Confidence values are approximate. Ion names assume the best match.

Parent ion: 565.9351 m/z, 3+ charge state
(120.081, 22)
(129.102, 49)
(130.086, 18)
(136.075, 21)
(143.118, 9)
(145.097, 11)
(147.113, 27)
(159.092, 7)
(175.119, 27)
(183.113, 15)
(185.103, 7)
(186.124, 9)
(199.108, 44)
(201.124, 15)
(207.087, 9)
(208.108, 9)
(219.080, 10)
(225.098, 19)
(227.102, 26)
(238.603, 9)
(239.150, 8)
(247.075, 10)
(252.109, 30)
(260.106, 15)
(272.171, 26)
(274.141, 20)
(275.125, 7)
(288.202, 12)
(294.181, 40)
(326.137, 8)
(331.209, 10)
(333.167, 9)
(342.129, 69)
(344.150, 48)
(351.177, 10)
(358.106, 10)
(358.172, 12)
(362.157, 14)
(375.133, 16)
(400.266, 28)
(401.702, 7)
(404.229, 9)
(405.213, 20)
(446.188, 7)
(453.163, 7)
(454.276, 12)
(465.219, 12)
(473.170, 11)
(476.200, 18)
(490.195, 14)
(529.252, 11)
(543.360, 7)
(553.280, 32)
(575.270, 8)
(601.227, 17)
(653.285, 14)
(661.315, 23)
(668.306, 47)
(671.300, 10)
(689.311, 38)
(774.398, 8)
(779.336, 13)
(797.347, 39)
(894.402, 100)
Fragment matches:
- y1 +K, 147.11
- y2 +F, 294.18
- y4 +MQ, 553.28
- y5 +D, 668.31
- y6 +E, 797.35
- y7 +P, 894.40
- b2 +SH, 225.10
- b3 +H, 362.16
- b4 +N, 476.20
- b4^2+, 238.60
- b5 +V, 575.27
- b7 +GG, 689.31
- b8^2+ +L, 401.70
- y1-H2O, 129.10
- y1-NH3, 130.09
- y3-H2O, 404.23
- y3-NH3, 405.21
- y6-H2O, 779.34
- b2-H2O, 207.09
- b3-H2O, 344.15
- b7-H2O, 671.30
- a7, 661.32
- internal PE-CO, 199.11
- internal DM-CO, 219.08
- internal PE, 227.10
- internal DM, 247.08
- internal HN, 252.11
- internal MQ, 260.11
- internal HH, 275.13
- internal PED, 342.13
- internal HNV, 351.18
- internal DMQ, 375.13
- internal PEDM, 473.17
- internal PEDMQ, 601.23
- imm(F), 120.08
Possible identities:
1. SHHNVGGLPEDMQFK, probability 99%
Modified residues: none
Monoisotopic mass: 1694.7835 Da
Backbone bonds with an ion: 11 of 14
Species: Priestia megaterium
Neutral mass: 1694.783 Da

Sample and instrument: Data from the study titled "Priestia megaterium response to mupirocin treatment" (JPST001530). organism=Priestia megaterium NBRC 15308 = ATCC 14581. Conditions of this sample: strain: NBRC 15308 (ATCC 14581). The digestion used trypsin. MS/MS acquired on Q Exactive.